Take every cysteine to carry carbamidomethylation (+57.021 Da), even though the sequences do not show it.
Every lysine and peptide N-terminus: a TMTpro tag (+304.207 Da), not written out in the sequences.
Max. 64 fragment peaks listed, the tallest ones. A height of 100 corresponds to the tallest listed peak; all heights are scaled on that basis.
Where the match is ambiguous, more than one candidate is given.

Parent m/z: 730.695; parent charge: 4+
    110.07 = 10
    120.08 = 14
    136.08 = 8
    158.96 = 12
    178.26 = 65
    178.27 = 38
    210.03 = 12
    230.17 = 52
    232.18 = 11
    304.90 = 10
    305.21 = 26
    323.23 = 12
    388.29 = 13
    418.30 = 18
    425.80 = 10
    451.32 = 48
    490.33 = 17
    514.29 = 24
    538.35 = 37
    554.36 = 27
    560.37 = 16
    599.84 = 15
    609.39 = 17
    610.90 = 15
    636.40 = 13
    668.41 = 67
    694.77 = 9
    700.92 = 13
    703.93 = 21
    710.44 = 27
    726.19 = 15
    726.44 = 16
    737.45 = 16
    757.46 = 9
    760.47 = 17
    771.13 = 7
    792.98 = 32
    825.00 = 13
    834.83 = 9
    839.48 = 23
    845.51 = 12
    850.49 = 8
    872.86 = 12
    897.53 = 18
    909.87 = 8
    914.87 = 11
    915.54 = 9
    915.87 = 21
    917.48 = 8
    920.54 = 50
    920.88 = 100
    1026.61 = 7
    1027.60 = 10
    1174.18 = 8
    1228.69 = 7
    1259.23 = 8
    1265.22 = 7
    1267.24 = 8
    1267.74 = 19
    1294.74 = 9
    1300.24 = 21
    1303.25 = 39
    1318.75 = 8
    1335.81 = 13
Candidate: LKEQLDALEKETASK - very high
Mods: only the fixed ones
Calculated mass: 2918.7435 Da
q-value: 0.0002
Measured neutral mass: 2918.751 Da
Stretches of unproven order: none
Peak labels:
    110.07 = 10 ?
    120.08 = 14 ?
    136.08 = 8 ?
    158.96 = 12 ?
    178.26 = 65 ?
    178.27 = 38 ?
    210.03 = 12 ?
    230.17 = 52 ?
    232.18 = 11 ?
    304.90 = 10 ?
    305.21 = 26 intact tag
    323.23 = 12 ?
    388.29 = 13 ?
    418.30 = 18 b1
    425.80 = 10 b2^2
    451.32 = 48 y1
    490.33 = 17 b3^2
    514.29 = 24 ?
    538.35 = 37 y2
    554.36 = 27 b4^2
    560.37 = 16 ?
    599.84 = 15 ?
    609.39 = 17 y3
    610.90 = 15 b5^2
    636.40 = 13 y6^2
    668.41 = 67 b6^2
    694.77 = 9 ?
    700.92 = 13 y7^2
    703.93 = 21 b7^2
    710.44 = 27 y4
    726.19 = 15 prec-18^4
    726.44 = 16 prec-17^4
    737.45 = 16 b11^3
    757.46 = 9 y8^2
    760.47 = 17 b8^2
    771.13 = 7 b12^3
    792.98 = 32 y9^2
    825.00 = 13 b9^2
    834.83 = 9 y14^3
    839.48 = 23 y5
    845.51 = 12 ?
    850.49 = 8 y10^2
    872.86 = 12 ?
    897.53 = 18 ?
    909.87 = 8 ?
    914.87 = 11 ?
    915.54 = 9 ?
    915.87 = 21 ?
    917.48 = 8 ?
    920.54 = 50 ?
    920.88 = 100 ?
    1026.61 = 7 ?
    1027.60 = 10 ?
    1174.18 = 8 ?
    1228.69 = 7 ?
    1259.23 = 8 ?
    1265.22 = 7 ?
    1267.24 = 8 ?
    1267.74 = 19 ?
    1294.74 = 9 ?
    1300.24 = 21 ?
    1303.25 = 39 ?
    1318.75 = 8 ?
    1335.81 = 13 b6

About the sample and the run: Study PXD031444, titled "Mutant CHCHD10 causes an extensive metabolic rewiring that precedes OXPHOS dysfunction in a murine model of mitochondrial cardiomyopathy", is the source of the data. This sample is of Mus musculus origin. Sample details: material: heart. Cleavage enzyme: trypsin. Acquisition: HCD on Orbitrap Fusion Lumos.